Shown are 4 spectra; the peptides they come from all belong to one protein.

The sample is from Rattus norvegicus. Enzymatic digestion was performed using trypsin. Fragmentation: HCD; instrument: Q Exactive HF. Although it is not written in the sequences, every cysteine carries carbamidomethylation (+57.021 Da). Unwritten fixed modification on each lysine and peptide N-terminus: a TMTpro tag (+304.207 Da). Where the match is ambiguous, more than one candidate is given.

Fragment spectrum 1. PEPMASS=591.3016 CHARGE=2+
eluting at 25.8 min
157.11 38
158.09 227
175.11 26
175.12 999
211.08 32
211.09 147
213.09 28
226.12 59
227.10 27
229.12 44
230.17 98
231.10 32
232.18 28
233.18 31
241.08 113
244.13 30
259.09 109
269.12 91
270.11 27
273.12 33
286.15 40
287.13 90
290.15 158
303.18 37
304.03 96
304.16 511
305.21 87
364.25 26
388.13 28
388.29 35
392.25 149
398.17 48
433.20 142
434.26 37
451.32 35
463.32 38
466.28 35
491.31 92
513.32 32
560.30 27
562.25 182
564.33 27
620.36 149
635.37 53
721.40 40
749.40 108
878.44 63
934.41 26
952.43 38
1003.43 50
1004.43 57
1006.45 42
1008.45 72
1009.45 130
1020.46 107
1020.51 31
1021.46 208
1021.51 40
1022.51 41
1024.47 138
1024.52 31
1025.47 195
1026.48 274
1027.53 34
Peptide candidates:
* SVEEEER, probability 0.99
Annotated peaks: y1 at 175.12, y2 at 304.16, y3 at 433.20, y4 at 562.25, b1 at 392.25, b2 at 491.31, b3 at 620.36, b4 at 749.40, b5 at 878.44, y1-H2O at 157.11, y1-NH3 at 158.09, y2-H2O at 286.15, y2-NH3 at 287.13, a1 at 364.25, a2 at 463.32, a4 at 721.40, int(VE) at 229.12, int(EE-CO) at 231.10, int(EE-H2O) at 241.08, int(EE) at 259.09, int(EEE) at 388.13, cleaved tag at 305.21

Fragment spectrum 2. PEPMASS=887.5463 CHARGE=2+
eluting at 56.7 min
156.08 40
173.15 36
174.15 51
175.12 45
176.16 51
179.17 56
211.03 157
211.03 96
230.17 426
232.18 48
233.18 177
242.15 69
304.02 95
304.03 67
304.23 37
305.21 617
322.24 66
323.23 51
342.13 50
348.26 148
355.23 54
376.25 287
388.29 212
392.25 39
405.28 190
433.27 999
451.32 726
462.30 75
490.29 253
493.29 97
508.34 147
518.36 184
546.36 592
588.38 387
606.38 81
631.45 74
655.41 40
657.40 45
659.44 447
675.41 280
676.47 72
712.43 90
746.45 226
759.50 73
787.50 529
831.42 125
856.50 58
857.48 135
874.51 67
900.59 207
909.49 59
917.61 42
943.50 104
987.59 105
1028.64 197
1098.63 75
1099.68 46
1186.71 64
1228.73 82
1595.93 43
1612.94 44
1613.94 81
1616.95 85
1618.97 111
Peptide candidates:
* QILQLQASHK, probability 0.99
Annotated peaks: y1 at 451.32, y2 at 588.38, y3 at 675.41, y4 at 746.45, y5 at 874.51, y6 at 987.59, y8 at 1228.73, b1 at 433.27, b2 at 546.36, b3 at 659.44, b4 at 787.50, b5 at 900.59, b6 at 1028.64, b7 at 1099.68, b8 at 1186.71, y3-H2O at 657.40, y5-H2O at 856.50, y5-NH3 at 857.48, y7-NH3 at 1098.63, a1 at 405.28, a2 at 518.36, a3 at 631.45, a4 at 759.50, int(LQ) at 242.15, int(ILQ) at 355.23, cleaved tag at 305.21

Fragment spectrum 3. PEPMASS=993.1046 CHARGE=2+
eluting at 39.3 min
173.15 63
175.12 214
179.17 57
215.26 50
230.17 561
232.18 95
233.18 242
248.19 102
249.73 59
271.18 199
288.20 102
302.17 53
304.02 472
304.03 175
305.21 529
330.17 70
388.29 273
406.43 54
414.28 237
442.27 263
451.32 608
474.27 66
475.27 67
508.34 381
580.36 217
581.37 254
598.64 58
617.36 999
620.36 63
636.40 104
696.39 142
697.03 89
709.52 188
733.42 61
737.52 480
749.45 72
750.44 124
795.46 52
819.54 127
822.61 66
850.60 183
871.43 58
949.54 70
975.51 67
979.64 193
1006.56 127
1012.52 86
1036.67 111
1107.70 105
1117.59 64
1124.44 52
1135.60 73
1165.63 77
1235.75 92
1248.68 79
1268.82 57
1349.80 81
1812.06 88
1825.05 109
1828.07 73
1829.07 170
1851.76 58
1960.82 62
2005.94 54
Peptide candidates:
* KIEGAQNQGK, probability 0.99
Annotated peaks: y1 at 451.32, y2 at 508.34, y3 at 636.40, y4 at 750.44, y6 at 949.54, y6^2+ at 475.27, y7 at 1006.56, y8 at 1135.60, y9 at 1248.68, b1 at 737.52, b2 at 850.60, b3 at 979.64, b4 at 1036.67, b5 at 1107.70, b6 at 1235.75, b7 at 1349.80, y4-NH3 at 733.42, y8-H2O at 1117.59, a1 at 709.52, a2 at 822.61, cleaved tag at 305.21

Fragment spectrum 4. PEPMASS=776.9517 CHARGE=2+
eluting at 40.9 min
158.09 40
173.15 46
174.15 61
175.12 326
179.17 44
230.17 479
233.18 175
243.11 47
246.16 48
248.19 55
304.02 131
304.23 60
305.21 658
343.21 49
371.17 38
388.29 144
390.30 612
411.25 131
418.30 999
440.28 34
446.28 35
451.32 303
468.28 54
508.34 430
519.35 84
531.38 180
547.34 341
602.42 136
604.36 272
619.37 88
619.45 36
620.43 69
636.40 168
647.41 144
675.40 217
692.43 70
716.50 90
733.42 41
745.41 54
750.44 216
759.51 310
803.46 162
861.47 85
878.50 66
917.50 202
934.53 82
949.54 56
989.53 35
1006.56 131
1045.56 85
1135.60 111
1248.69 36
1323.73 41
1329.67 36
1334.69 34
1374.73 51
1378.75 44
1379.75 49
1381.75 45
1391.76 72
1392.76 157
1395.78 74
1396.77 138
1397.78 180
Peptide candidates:
* IEGAQNQGK, probability 0.99
Annotated peaks: y1 at 451.32, y2 at 508.34, y3 at 636.40, y4 at 750.44, y5 at 878.50, y6 at 949.54, y7 at 1006.56, y8 at 1135.60, b1 at 418.30, b2 at 547.34, b3 at 604.36, b4 at 675.40, b5 at 803.46, b6 at 917.50, b7 at 1045.56, y3-NH3 at 619.37, y4-NH3 at 733.42, y5-NH3 at 861.47, y7-NH3 at 989.53, a1 at 390.30, a2 at 519.35, a4 at 647.41, int(QN) at 243.11, int(QNQ) at 371.17, cleaved tag at 305.21

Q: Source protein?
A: Ribosome-binding protein 1 (Rrbp1, F1M853).

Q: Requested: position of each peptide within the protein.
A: KIEGAQNQGK (411-420), IEGAQNQGK (412-420), QILQLQASHK (915-924), SVEEEER (1195-1201).

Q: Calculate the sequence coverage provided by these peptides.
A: The sequence coverage is 27 of 1453 residues, equal to 2%.